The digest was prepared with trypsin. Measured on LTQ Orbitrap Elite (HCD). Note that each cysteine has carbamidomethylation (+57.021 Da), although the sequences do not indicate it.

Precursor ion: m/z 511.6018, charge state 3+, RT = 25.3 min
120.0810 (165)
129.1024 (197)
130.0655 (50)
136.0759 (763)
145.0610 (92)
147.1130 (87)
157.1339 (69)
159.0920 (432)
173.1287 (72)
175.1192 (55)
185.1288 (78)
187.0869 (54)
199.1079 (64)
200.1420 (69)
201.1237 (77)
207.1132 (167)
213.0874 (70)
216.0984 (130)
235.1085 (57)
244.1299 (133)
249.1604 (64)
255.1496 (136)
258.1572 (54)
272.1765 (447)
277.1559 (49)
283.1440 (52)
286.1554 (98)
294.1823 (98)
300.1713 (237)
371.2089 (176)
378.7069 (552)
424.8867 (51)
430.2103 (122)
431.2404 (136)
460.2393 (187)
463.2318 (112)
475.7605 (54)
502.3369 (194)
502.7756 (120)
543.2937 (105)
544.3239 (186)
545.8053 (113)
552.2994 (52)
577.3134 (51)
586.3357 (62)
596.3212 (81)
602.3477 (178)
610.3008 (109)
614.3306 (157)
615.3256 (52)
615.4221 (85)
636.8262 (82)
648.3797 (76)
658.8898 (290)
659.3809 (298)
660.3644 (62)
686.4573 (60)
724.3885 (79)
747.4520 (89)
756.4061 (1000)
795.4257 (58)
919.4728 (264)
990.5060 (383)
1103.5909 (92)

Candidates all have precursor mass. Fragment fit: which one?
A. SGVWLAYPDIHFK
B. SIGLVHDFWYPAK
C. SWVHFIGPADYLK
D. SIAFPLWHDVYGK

Option: A; peptide: SGVWLAYPDIHFK.

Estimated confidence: almost certain
Ions assigned: immonium F at 120.0810; y1-18 at 129.1024; immonium Y at 136.0759; b2 at 145.0610; y1 at 147.1130; internal LA-28 at 157.1339; immonium W at 159.0920; internal LA at 185.1288; internal AY-28 at 207.1132; internal PD at 213.0874; internal AY at 235.1085; b3 at 244.1299; internal WL-28 at 272.1765; y2-17 at 277.1559; internal VW at 286.1554; y2 at 294.1823; internal WL at 300.1713; internal WLA at 371.2089; y6(2+) at 378.7069; b4 at 430.2103; y3 at 431.2404; y7(2+) at 460.2393; internal PDIH at 463.2318; b5 at 543.2937; y4 at 544.3239; y9(2+) at 552.2994; a6 at 586.3357; b6-18 at 596.3212; internal PDIHF at 610.3008; b6 at 614.3306; y10-17(2+) at 636.8262; y6 at 756.4061; y7 at 919.4728; y8 at 990.5060; y9 at 1103.5909